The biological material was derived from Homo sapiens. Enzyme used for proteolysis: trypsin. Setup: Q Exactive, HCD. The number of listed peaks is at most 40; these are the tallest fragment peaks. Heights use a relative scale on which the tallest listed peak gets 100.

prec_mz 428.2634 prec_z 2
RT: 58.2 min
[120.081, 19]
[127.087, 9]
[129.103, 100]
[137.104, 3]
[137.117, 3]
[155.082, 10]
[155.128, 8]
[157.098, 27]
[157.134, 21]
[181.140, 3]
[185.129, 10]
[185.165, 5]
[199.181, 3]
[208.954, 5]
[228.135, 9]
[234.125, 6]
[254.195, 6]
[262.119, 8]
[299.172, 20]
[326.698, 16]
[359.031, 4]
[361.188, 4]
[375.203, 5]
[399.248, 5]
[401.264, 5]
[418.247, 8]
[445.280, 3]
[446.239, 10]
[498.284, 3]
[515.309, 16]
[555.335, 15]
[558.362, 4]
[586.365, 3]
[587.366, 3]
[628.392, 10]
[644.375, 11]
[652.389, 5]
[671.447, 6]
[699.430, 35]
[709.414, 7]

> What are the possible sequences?
  GVAINFVK(+8.01) - 0.99

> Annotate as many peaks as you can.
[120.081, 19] imm(F)
[127.087, 9] unassigned
[129.103, 100] a2
[137.104, 3] unassigned
[137.117, 3] y1-H2O
[155.082, 10] unassigned
[155.128, 8] y1
[157.098, 27] b2
[157.134, 21] internal-AI-CO
[181.140, 3] unassigned
[185.129, 10] internal-AI
[185.165, 5] unassigned
[199.181, 3] unassigned
[208.954, 5] unassigned
[228.135, 9] b3
[234.125, 6] internal-NF-CO
[254.195, 6] y2
[262.119, 8] internal-NF
[299.172, 20] internal-AIN
[326.698, 16] unassigned
[359.031, 4] unassigned
[361.188, 4] internal-NFV
[375.203, 5] internal-INF
[399.248, 5] unassigned
[401.264, 5] y3
[418.247, 8] unassigned
[445.280, 3] unassigned
[446.239, 10] internal-AINF
[498.284, 3] y4-NH3
[515.309, 16] y4
[555.335, 15] unassigned
[558.362, 4] unassigned
[586.365, 3] unassigned
[587.366, 3] unassigned
[628.392, 10] y5
[644.375, 11] unassigned
[652.389, 5] unassigned
[671.447, 6] unassigned
[699.430, 35] y6
[709.414, 7] unassigned

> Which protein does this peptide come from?
Eukaryotic initiation factor 4A-III (EIF4A3, P38919), residues 375 to 382.

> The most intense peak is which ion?
At m/z 129.103: a2, corresponding to the first 2 residues (GV), charge 1+, minus CO.

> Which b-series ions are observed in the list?
b2 and b3.